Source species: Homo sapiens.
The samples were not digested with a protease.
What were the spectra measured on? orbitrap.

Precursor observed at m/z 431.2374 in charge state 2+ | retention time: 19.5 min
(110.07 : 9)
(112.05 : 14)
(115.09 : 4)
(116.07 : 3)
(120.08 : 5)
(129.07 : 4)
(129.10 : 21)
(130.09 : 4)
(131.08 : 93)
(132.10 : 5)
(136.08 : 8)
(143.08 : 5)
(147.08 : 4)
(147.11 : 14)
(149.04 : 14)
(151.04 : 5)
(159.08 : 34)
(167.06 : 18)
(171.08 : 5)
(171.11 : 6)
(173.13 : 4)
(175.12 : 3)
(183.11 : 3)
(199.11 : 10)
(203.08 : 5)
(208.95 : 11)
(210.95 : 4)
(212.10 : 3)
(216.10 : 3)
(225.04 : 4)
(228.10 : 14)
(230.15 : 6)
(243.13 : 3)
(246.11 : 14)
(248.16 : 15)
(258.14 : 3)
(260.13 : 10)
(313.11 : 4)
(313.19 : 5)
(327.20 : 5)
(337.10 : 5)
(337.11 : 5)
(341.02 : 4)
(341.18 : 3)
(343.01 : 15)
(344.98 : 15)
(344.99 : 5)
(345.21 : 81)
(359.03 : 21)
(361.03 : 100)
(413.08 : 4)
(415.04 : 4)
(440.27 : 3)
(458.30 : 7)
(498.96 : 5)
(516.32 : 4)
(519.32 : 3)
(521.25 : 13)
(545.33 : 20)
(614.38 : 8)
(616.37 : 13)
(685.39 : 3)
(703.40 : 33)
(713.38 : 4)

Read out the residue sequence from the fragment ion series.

Converting the precursor at m/z 431.2374 (2+) to neutral mass gives 860.460 Da.

y-ion series, C-terminus onward, starting at 19.018 (water plus a proton):
y1 147.11: +128.09 = K
y2 248.16: +101.05 = T
y3 345.21: +97.05 = P
y4 458.30: +113.09 = L/I
y5 545.33: +87.03 = S
y6 616.37: +71.04 = A
y7 703.40: +87.03 = S
Mass difference, last y ion to MH+: 158.07 = a gap consistent with A + S, or G + T

b-ion ladder, read starting at the N-terminus, from a single proton (1.007):
b2 159.08: +158.07 = a gap consistent with A + S, or G + T
b3 246.11: +87.03 = S

So far the sequence reads [158.07 Da]SASLPTK, with masses in place of the unread parts. Read L as L or I.

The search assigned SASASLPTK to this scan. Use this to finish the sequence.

158.07: SA, 158.069 by calculation
Calculated mass 860.460 Da; observed 860.460 Da.

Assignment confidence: almost certain
Explained peaks: y1-H2O at 129.10 | y1-NH3 at 130.09 | a2 at 131.08 | y1 at 147.11 | b2 at 159.08 | internal-PT-CO at 171.11 | internal-PT at 199.11 | b3-H2O at 228.10 | y2-H2O at 230.15 | b3 at 246.11 | y2 at 248.16 | y3-H2O at 327.20 | y3 at 345.21 | y4 at 458.30 | y5 at 545.33 | y6 at 616.37 | y7-H2O at 685.39 | y7 at 703.40